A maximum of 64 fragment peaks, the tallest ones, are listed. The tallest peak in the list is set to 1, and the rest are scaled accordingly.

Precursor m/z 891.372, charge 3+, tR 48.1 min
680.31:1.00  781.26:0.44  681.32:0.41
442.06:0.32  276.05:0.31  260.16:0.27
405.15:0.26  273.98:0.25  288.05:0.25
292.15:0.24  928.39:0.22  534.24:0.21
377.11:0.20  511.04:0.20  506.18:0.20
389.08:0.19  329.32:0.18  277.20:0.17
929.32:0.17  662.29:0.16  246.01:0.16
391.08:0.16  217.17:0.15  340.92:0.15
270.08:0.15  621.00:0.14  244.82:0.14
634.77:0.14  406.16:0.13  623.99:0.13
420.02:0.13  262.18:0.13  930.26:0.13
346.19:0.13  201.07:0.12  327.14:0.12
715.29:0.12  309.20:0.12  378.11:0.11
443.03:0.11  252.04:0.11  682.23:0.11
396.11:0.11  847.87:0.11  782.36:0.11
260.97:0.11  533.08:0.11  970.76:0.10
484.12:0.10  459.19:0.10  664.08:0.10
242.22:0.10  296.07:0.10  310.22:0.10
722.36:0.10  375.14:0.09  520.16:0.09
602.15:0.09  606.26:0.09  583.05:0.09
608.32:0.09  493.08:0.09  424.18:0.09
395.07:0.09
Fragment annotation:
276.05 → y2 +EK
389.08 → y3 +I
680.31 → y6 +PGH
781.26 → y7 +T
928.39 → y8 +F
201.07 → b2 +EA
288.05 → b3 +S
662.29 → y6-H2O
442.06 → b5-H2O
602.15 → b6-H2O
443.03 → b5-H2O isotope
681.32 → y6 isotope
782.36 → y7 isotope
929.32 → y8 isotope
Hits:
- EASGDC[+57.0215]IMLC[+57.0215]DDDDFFTPGHIEK - 90%
Monoisotopic mass: 2671.0877 Da | Matched intensity: 37% | Bonds covered: 7 of 22 | From protein: Uncharacterized glycosyltransferase YwdF (ywdF, P39614) | Protein positions: 76-98 | Organism: Bacillus subtilis | Neutral mass: 2671.094 Da | Order not fixed by the main ion series: E1-A2, G4-F15, P18-H20, E22-K23

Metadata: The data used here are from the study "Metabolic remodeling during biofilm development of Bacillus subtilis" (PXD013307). Species sampled: Bacillus subtilis subsp. subtilis NCIB 3610 = ATCC 6051 = DSM 10. Experimental condition: strain: NCIB 3610; material: pellicle biofilm cells; time: 32 h. The enzyme used for digestion was trypsin. Precursor fragmentation: HCD. The fragment scans are low resolution (about ±0.5 m/z).